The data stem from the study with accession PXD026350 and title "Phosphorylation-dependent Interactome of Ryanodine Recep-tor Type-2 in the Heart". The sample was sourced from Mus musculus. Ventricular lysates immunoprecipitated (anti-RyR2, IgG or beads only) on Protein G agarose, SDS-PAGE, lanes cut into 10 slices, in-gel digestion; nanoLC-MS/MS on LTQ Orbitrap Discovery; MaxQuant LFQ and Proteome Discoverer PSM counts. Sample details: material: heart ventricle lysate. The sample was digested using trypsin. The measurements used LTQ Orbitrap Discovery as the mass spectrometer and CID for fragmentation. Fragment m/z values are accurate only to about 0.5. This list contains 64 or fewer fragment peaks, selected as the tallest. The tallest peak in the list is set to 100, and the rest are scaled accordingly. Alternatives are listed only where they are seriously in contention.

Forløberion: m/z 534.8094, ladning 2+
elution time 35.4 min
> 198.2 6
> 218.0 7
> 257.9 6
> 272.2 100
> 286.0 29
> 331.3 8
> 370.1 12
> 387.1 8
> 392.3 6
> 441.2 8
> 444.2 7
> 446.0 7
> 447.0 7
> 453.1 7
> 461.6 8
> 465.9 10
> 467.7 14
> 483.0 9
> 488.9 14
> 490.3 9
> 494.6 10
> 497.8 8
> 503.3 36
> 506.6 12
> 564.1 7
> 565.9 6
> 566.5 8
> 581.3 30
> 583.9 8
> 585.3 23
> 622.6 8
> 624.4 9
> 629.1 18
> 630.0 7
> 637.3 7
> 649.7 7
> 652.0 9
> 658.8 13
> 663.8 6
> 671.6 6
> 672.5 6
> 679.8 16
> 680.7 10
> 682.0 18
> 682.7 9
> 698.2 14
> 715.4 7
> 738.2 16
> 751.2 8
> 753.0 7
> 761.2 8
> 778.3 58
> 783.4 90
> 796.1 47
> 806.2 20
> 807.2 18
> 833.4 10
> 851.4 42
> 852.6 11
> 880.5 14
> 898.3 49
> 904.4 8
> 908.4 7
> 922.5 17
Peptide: (cam)-LDTTHLLAK (75%)
Annotation:
218.0 → y2
286.0 → b2
387.1 → b3
392.3 → y7^2
444.2 → y4
581.3 → y5
738.2 → b6
783.4 → y7
833.4 → b7-H2O
851.4 → b7
898.3 → y8
904.4 → b8-H2O
922.5 → b8